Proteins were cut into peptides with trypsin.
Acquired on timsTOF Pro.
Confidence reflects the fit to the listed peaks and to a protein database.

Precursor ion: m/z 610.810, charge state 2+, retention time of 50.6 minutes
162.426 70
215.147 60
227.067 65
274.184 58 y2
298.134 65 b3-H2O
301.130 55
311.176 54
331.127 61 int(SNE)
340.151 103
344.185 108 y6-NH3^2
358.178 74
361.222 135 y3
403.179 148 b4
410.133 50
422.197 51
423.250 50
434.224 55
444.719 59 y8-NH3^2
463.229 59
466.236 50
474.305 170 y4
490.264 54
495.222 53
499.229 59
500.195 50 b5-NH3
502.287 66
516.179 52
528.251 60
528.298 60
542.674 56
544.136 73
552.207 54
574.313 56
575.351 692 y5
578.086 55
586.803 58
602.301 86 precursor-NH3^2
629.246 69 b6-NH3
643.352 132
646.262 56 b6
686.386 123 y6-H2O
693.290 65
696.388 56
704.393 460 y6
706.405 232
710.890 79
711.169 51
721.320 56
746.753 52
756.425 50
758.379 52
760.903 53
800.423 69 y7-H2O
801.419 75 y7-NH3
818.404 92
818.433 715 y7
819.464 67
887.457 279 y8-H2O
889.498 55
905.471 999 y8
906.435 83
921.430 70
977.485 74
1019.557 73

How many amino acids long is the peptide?
11 residues.

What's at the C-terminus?
R = arginine.

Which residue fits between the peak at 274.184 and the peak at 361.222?
The interval measures 87.038 and matches serine (S), residue mass 87.032.

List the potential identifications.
{"SDLSNETISVR": 0.99}